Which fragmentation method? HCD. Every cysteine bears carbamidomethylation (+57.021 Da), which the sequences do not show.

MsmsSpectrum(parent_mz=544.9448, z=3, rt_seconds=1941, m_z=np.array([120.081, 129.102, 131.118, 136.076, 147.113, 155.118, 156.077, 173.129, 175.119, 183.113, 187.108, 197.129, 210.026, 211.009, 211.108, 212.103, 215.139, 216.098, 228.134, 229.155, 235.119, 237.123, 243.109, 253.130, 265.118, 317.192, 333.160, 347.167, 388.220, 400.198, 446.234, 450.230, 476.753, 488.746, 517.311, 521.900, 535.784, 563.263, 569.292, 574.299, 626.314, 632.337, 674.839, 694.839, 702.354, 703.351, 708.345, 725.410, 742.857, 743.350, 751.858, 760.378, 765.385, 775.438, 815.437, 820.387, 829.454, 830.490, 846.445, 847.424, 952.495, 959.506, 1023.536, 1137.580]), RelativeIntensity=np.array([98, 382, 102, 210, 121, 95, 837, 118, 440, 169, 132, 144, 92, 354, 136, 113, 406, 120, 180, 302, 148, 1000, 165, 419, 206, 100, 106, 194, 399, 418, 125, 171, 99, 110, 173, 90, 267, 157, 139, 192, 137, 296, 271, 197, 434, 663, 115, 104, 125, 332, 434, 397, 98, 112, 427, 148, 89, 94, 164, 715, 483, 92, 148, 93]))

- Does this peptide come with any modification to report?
  No, none.

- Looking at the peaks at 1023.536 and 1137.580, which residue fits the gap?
  The peaks are 114.044 apart, matching asparagine (N) with residue mass 114.043.

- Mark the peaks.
  y1: 175.119
b2-NH3: 211.108
b2: 228.134
y3: 347.167
y4: 446.234
y12³⁺: 450.230
y8²⁺: 476.753
y10²⁺: 569.292
y5: 574.299
y11²⁺: 626.314
y12²⁺: 674.839
y13-NH3²⁺: 694.839
y6: 702.354
y13²⁺: 703.351
y14-NH3²⁺: 751.858
y14²⁺: 760.378
y7: 815.437
y8: 952.495
y9: 1023.536
y10: 1137.580

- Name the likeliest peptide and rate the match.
  INGPNNAHIQQVGDR
Match confidence: 0.99
Alternatives: none in contention